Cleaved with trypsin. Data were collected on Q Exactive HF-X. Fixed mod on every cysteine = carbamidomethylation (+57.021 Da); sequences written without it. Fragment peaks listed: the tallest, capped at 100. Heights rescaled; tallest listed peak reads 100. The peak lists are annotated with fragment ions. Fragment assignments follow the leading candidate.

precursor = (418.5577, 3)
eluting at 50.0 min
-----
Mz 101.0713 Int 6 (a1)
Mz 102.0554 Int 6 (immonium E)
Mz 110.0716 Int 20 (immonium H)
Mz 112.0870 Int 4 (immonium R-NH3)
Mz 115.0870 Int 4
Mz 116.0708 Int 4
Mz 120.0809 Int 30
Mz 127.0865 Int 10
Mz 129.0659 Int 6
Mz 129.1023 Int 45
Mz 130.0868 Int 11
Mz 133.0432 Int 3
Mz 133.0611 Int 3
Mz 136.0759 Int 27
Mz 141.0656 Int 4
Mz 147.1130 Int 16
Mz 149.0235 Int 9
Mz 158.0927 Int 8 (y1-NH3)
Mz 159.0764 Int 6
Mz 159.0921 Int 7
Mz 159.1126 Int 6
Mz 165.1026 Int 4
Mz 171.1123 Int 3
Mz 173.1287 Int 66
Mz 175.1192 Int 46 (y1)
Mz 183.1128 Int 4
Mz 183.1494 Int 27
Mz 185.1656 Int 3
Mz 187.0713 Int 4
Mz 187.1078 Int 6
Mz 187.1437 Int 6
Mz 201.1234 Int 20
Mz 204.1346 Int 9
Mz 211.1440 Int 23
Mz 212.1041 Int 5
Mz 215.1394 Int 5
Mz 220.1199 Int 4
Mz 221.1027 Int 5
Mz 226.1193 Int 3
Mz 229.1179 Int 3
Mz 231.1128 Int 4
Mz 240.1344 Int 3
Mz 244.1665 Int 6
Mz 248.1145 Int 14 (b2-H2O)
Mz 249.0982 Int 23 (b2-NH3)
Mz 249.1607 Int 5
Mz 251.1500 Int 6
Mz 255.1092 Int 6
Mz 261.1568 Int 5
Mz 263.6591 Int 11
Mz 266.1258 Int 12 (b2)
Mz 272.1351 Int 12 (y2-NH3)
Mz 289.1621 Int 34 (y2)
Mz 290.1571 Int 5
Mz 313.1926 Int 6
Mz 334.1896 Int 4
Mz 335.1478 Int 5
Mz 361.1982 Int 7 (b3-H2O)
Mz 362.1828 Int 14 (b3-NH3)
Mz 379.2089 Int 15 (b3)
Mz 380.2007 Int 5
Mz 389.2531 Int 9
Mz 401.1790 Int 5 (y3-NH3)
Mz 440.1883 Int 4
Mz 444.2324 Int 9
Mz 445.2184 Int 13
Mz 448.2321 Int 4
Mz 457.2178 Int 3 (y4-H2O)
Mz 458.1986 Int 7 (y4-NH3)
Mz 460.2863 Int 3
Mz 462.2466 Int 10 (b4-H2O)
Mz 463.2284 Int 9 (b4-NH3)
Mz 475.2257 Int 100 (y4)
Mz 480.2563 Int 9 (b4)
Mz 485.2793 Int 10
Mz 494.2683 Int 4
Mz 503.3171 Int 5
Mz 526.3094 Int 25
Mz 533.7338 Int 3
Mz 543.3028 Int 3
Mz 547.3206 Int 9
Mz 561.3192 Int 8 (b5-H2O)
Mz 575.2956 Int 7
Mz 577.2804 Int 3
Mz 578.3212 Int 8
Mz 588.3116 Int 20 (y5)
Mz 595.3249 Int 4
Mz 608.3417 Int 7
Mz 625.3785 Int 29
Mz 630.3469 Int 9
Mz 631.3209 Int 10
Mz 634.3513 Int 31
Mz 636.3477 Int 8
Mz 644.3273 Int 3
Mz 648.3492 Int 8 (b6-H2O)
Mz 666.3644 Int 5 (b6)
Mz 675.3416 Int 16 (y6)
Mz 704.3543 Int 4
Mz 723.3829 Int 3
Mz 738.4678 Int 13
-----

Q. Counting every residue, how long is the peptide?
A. Its length is 11 residues.

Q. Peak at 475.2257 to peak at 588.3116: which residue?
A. Peak-to-peak difference 113.0859; matches leucine or isoleucine (L/I), residue mass 113.0841.

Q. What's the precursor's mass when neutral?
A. Subtract 1.00728 from the m/z and multiply the result by 3: 1252.651 Da.

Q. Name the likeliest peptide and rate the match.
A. QHLTVSLGENR
Estimated confidence: high
Other possibilities: none